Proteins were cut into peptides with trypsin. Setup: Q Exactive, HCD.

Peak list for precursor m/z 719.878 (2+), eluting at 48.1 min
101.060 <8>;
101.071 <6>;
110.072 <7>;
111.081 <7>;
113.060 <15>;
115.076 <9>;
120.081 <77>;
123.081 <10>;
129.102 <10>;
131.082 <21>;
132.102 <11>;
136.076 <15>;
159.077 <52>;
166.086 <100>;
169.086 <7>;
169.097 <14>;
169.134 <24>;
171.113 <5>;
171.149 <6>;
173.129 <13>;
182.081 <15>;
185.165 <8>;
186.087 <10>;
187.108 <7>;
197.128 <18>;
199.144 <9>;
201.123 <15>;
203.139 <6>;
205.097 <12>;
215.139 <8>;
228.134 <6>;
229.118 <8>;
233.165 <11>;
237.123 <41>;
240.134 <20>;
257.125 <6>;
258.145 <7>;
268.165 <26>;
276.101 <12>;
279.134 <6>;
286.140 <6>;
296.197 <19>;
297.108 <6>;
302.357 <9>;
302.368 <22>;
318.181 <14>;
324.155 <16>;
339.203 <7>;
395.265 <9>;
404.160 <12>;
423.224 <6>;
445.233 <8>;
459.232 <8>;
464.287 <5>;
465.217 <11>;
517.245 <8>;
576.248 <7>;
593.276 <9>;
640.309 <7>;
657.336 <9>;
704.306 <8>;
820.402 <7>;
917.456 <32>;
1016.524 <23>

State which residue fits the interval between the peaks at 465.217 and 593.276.
Here the gap is 128.059, a match for glutamine (Q) with its residue mass of 128.059.

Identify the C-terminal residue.
The residue is phenylalanine (F).

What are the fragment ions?
101.071 imm Q, 120.081 imm F, 166.086 y_1, 205.097 b_2, 237.123 y_2, 240.134 int VSA-H2O, 258.145 int VSA, 296.197 int PVV, 318.181 b_3, 324.155 y_3, 395.265 int PVVV, 404.160 int M[+15.9949]QQ, 423.224 y_4, 465.217 b_4, 517.245 int LM[+15.9949]QQ, 576.248 b_5-NH3, 593.276 b_5, 657.336 b_6-CH4SO, 704.306 b_6-NH3, 917.456 b_8, 1016.524 b_9

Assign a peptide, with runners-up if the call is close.
GFLM[+15.9949]QQPVVVSAF (confidence 99%)

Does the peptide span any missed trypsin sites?
Zero.

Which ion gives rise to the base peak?
The identity of the m/z 166.086 peak is y_1: the last residue (F), charge 1+.

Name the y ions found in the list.
y1, y2, y3 and y4.